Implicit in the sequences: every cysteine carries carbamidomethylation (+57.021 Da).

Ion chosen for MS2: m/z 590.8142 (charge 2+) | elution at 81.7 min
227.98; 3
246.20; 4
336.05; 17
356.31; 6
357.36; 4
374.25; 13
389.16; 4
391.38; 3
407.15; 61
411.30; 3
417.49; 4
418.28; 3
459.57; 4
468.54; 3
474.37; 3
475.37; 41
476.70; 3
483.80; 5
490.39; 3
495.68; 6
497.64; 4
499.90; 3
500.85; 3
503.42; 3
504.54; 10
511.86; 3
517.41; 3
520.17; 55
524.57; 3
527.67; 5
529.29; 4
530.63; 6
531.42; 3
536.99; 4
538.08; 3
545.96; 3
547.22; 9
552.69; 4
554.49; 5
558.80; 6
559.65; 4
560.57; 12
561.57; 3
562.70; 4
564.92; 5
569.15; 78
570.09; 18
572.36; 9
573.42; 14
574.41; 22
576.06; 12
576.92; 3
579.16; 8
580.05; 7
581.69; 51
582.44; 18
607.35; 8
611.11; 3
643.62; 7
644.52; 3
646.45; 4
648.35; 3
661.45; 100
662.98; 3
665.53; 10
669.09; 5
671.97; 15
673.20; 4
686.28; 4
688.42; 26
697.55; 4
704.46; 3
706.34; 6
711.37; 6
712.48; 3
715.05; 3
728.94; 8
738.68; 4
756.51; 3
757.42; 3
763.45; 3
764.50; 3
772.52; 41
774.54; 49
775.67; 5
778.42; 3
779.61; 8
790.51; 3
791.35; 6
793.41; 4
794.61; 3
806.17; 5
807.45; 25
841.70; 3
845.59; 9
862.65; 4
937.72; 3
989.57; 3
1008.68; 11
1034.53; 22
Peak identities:
- y2, 246.20
- y3, 374.25
- y4, 475.37
- y5, 574.41
- y6, 661.45
- y7, 774.54
- y8, 845.59
- y9, 1008.68
- b2, 336.05
- b3, 407.15
- b4, 520.17
- b5, 607.35
- b6, 706.34
- b7, 807.45
- b9, 1034.53
- y3-H2O, 356.31
- y7-H2O, 756.51
- b3-H2O, 389.16
- b6-H2O, 688.42
- prec-H2O^2+, 581.69
- y7 isotope, 775.67
Candidate: [+43.0058]-EYAISVTQVK
Confidence: 90%
Calculated mass: 1179.6136 Da | Mass error: +0.2 ppm | Intensity explained: 51% | Backbone bonds with an ion: 9 of 9 | Protein's organism: Bacillus subtilis

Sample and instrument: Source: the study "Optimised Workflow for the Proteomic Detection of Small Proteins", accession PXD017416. Biological source: Bacillus subtilis subsp. subtilis str. 168. Sample conditions: strain: 168 trp+; material: cells; extract: Lys-C digest; method: LTQ Orbitrap Elite, CID. Ion dissociation was performed by CID. Fragment tolerance: 0.5 m/z.